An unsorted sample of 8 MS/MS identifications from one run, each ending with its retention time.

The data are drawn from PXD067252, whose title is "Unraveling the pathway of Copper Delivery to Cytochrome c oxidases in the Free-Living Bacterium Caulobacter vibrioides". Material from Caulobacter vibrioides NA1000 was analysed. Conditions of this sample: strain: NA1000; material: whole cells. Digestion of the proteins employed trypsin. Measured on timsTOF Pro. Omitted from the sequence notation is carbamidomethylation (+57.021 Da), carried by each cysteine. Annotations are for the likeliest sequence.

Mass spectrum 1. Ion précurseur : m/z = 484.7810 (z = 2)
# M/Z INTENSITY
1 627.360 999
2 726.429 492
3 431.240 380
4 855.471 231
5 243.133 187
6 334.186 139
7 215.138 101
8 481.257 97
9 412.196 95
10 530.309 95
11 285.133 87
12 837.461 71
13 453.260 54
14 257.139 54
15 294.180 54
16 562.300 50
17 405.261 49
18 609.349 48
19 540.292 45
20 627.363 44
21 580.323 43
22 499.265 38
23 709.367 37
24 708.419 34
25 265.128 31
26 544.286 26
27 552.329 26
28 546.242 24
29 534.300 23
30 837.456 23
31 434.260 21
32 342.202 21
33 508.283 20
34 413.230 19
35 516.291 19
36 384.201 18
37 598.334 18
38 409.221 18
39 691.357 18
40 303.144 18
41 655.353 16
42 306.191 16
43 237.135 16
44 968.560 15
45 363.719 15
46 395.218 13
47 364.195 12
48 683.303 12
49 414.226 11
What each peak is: a2 = 215.138; internal VH = 237.135; b2 = 243.133; internal HF-CO = 257.139; internal HF = 285.133; y2 = 294.180; internal PVH = 334.186; b3 = 342.202; y6++ = 363.719; internal VHF = 384.201; y3-H2O = 413.230; y3 = 431.240; internal PVHF = 481.257; y4 = 530.309; y5 = 627.360; y6 = 726.429; y7-H2O = 837.461; y7 = 855.471; parent = 968.560
Interpretation: IEVPVHFK
Confidence in the match: confident
Eluted at 31.7 min

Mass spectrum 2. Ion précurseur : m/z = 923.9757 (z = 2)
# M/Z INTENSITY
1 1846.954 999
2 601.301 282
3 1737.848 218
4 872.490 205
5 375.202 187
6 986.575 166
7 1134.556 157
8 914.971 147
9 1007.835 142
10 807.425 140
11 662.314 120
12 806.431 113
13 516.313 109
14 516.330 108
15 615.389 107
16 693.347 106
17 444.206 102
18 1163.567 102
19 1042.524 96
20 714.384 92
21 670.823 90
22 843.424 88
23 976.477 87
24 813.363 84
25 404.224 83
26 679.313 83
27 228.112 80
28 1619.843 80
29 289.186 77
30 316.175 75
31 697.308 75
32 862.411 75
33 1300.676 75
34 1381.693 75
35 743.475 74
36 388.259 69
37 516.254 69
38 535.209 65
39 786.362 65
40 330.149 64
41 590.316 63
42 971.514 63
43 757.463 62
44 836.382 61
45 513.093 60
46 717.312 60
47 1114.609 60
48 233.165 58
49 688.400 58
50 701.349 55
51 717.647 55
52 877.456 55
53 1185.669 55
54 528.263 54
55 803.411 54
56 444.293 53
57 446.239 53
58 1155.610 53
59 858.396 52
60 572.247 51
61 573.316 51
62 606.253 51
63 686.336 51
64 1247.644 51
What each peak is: y3 = 289.186; b3 = 375.202; y4 = 388.259; b4 = 446.239; y5 = 516.313; y6 = 615.389; b6 = 662.314; y8 = 757.463; y9 = 872.490; parent-H2O++ = 914.971; y11 = 1114.609; y12 = 1185.669; y13 = 1300.676; y16 = 1619.843; parent = 1846.954
Interpretation: VQFATDAELDAAVQVAAK
Confidence in the match: confident
Another precursor seems to contribute: ALMGEVIEQALNETTTK (2+, m/z 924.47): b6 = 601.301; b7 = 714.384; y7 = 806.431; b8 = 843.424; b10 = 1042.524; b11 = 1155.610; y11 = 1247.644
Eluted at 45.0 min

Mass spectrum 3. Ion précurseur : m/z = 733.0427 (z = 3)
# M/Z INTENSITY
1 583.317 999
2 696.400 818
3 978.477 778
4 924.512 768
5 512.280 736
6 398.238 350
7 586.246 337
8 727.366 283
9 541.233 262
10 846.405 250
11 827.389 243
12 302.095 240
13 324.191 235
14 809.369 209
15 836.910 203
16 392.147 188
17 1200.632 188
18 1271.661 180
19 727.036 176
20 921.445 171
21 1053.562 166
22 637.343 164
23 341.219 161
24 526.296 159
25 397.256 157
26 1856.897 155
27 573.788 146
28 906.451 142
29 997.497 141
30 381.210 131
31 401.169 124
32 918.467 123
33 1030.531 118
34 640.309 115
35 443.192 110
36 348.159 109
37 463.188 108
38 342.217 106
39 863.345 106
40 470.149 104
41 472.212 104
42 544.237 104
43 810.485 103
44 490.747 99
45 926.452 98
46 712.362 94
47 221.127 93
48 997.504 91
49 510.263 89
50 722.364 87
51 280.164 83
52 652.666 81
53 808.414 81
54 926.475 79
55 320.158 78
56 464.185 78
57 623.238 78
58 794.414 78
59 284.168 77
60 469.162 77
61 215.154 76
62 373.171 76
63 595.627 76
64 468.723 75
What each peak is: y2 = 284.168; internal GED = 302.095; b3-NH3 = 324.191; b3 = 341.219; b4-NH3 = 381.210; internal FED = 392.147; y3 = 397.256; b4 = 398.238; y4 = 512.280; b5 = 526.296; b6 = 583.317; y6 = 696.400; b7 = 712.362; parent-H2O+++ = 727.036; parent-NH3+++ = 727.366; b8-H2O = 809.369; b8 = 827.389; y8 = 924.512; b9 = 926.452; y18++ = 978.477; b10 = 997.497; y9 = 1053.562; y10 = 1200.632; y11 = 1271.661; y17 = 1856.897
Interpretation: QLVGQGEDVAFEDILADIHK
Confidence in the match: confident
Eluted at 44.7 min

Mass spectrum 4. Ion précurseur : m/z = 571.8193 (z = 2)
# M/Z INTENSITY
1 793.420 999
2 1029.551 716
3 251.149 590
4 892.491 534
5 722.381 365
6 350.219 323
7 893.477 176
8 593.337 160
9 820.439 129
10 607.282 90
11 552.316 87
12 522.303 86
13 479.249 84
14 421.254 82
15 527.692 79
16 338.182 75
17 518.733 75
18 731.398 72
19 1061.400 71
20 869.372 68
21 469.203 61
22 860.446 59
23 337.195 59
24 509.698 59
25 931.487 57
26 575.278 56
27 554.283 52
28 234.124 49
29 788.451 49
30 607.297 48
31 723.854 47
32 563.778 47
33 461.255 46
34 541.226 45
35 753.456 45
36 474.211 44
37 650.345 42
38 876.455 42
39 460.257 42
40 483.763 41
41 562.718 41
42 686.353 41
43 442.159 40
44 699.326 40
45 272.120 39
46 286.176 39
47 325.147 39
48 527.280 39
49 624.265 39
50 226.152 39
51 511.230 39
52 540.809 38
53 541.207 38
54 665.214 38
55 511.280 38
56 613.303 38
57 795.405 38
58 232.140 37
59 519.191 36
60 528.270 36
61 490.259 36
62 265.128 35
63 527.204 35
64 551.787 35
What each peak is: b2 = 251.149; y2 = 338.182; b3 = 350.219; b4 = 421.254; y4 = 522.303; y5 = 593.337; y6 = 722.381; y7 = 793.420; y8 = 892.491; y9 = 1029.551
Interpretation: LHVAEALAYR
Confidence in the match: confident
Eluted at 28.3 min

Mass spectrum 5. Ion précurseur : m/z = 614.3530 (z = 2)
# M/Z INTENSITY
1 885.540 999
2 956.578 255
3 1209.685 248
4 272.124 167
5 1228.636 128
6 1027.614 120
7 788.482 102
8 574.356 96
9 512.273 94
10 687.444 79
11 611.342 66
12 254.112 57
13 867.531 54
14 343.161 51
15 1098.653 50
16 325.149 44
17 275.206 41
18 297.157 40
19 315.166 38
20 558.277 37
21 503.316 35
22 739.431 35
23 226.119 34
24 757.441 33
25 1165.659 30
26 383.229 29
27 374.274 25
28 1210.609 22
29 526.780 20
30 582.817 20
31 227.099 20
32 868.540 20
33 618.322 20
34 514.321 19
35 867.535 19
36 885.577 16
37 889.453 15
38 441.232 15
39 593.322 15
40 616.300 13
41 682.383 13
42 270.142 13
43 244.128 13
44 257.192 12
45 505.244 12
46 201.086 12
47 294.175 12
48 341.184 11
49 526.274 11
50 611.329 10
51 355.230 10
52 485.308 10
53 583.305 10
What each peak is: b2 = 201.086; a3 = 244.128; b3-H2O = 254.112; b3 = 272.124; y2 = 275.206; a4 = 315.166; b4-H2O = 325.149; internal AAPT = 341.184; b4 = 343.161; y3 = 374.274; internal APTL = 383.229; y4-H2O = 485.308; y4 = 503.316; internal PTLAE = 512.273; y5 = 574.356; internal PTLAEV = 611.342; y6 = 687.444; y7 = 788.482; y8-H2O = 867.531; y8-H2O M+1 = 868.540; y8 = 885.540; y9 = 956.578; y10 = 1027.614; y11 = 1098.653
Interpretation: EAAAPTLAEVKK
Confidence in the match: confident
Eluted at 22.3 min

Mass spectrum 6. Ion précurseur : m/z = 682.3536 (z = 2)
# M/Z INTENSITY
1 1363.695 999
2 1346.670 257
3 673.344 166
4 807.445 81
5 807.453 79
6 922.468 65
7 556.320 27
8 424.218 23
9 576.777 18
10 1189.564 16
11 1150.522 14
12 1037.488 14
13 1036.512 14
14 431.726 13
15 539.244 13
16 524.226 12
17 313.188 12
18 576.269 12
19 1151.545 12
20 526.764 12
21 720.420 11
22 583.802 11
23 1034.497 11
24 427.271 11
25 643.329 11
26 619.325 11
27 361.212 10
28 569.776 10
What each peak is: b3 = 313.188; b4-H2O = 424.218; y3-NH3 = 427.271; b5-H2O = 539.244; y4-NH3 = 556.320; parent-H2O++ = 673.344; y5 = 720.420; y6 = 807.445; y7 = 922.468; y8-NH3 = 1034.497; b10 = 1189.564; parent = 1363.695
Interpretation: QALEDSFEIRR
Confidence in the match: confident
Eluted at 29.5 min

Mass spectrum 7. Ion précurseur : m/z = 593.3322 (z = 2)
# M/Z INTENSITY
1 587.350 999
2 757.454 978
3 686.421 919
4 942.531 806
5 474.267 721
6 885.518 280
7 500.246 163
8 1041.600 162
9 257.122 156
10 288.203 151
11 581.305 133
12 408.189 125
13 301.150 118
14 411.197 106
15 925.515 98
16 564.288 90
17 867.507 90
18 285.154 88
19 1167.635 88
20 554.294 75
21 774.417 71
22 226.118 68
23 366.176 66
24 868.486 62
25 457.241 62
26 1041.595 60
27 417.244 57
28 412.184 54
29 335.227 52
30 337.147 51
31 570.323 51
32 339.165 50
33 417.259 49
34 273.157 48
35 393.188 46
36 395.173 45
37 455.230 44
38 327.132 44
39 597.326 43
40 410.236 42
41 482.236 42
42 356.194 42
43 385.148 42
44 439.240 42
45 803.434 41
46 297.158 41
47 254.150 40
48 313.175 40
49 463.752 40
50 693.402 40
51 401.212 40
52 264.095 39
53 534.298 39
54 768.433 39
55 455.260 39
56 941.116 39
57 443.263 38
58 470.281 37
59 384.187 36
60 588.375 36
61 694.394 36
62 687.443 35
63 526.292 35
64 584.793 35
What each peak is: b3-H2O = 226.118; internal GQA = 257.122; a4 = 273.157; internal VGQ = 285.154; y2 = 288.203; b4 = 301.150; internal VGQA = 356.194; b5-H2O = 411.197; b5-NH3 = 412.184; y3 = 417.244; y8++ = 443.263; y4-NH3 = 457.241; y4 = 474.267; b6-H2O = 482.236; b6 = 500.246; y5-NH3 = 570.323; b7-H2O = 581.305; y5 = 587.350; y6 = 686.421; b8-H2O = 694.394; y7 = 757.454; y8-H2O = 867.507; y8-NH3 = 868.486; y8 = 885.518; y9-NH3 = 925.515; y9 = 942.531; y10 = 1041.600
Interpretation: GSVGQAVLGELR
Confidence in the match: confident
Eluted at 36.1 min

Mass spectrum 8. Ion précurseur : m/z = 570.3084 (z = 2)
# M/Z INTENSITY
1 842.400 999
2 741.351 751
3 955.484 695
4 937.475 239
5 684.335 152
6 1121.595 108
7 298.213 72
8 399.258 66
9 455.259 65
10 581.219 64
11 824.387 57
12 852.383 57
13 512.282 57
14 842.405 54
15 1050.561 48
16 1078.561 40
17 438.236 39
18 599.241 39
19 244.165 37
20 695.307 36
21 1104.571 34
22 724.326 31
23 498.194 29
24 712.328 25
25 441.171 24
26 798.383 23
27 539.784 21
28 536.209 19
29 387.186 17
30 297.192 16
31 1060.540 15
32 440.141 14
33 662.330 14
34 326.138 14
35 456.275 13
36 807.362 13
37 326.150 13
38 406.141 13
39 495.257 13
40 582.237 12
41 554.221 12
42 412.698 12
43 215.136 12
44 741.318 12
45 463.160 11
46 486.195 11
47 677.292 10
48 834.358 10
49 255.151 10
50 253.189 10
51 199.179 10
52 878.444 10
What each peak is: y2 = 244.165; b3 = 298.213; internal LTGD = 387.186; b4 = 399.258; y9-H2O++ = 412.698; y4-NH3 = 438.236; y4 = 455.259; b5 = 456.275; y5-NH3 = 495.257; y5 = 512.282; y7 = 684.335; y8-NH3 = 724.326; y8 = 741.351; y9-H2O = 824.387; y9 = 842.400; b10-H2O = 878.444; y10-H2O = 937.475; y10 = 955.484; y11-H2O = 1050.561
Interpretation: AILTGDGGPNPK
Confidence in the match: confident
Eluted at 22.8 min